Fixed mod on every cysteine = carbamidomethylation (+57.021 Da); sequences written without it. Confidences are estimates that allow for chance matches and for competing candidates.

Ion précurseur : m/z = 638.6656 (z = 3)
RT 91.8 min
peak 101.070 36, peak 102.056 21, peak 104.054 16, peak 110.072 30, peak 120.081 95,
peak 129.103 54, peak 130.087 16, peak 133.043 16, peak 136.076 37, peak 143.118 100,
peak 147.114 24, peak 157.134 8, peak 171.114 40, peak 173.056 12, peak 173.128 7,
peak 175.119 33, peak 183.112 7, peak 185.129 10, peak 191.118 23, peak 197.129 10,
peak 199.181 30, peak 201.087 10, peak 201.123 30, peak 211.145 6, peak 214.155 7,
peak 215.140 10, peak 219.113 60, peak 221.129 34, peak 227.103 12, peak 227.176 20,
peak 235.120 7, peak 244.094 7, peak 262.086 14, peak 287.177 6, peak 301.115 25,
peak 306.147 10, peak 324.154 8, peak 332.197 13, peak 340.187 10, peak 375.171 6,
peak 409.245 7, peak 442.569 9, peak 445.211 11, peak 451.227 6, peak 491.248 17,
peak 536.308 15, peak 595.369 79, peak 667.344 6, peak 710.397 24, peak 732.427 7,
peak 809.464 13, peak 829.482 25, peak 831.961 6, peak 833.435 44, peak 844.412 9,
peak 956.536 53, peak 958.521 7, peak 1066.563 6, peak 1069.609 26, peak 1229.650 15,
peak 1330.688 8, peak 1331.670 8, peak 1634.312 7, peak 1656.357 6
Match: AVGDQLTCIFVDHGLLR, probability 0.90
Modifications: only the fixed ones
Molecular formula: C84H136N24O25S
Mass error: -4.1 ppm
Matched intensity: 45%
Backbone bonds with an ion: 9 of 16
Neutral mass: 1912.975 Da
Order not shown by the fragments: A1-V2, G3-L6, H13-L16
Ion assignments: a2+ = 143.118, immonium F = 120.081, y5+ = 595.369, y8+ = 956.536, b2+ = 171.114, immonium Q = 101.070, y1+ = 175.119, immonium H = 110.072, y9+ = 1069.609, internal-GDQ = 301.115, y6+ = 710.397, immonium C(cam) = 133.043, y10+ = 1229.650, y7+ = 809.464, y11+ = 1330.688, internal-LTC = 375.171, b7-H2O+ = 667.344

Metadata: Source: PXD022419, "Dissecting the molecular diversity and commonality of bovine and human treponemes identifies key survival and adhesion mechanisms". Proteolysis was carried out with trypsin. Analysis was carried out on Q Exactive.